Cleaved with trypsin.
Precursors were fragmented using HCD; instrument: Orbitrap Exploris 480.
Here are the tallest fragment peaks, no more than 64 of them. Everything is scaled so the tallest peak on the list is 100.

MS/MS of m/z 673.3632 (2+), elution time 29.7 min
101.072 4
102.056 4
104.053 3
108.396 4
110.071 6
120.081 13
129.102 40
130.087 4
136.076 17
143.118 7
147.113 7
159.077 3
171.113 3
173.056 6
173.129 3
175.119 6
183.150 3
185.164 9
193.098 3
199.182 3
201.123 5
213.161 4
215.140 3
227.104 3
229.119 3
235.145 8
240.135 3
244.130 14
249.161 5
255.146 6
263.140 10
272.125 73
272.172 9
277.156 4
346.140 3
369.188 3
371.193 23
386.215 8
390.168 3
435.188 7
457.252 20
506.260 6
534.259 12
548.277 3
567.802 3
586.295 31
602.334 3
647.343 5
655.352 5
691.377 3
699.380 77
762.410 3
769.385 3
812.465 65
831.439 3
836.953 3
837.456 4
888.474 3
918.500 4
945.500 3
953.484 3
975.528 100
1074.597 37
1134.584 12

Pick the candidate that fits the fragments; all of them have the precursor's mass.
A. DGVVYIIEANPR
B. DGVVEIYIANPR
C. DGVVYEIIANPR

A - DGVVYIIEANPR. Ion matches (b and y): 14 for A, 9 for B and 11 for C.

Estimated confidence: 0.99
Peak annotations: y(1) = 175.12, y(2) = 272.17, y(3) = 386.22, y(4) = 457.25, y(5) = 586.30, y(6) = 699.38, y(7) = 812.47, y(8) = 975.53, y(9) = 1074.60, b(2) = 173.06, b(3) = 272.13, b(4) = 371.19, b(5) = 534.26, b(6) = 647.34, y(2)-NH3 = 255.15, y(3)-NH3 = 369.19, a(3) = 244.13, a(5) = 506.26, int(VY-CO) = 235.15, int(YI-CO) = 249.16, int(VY) = 263.14, int(YI) = 277.16, immonium E = 102.06, immonium Y = 136.08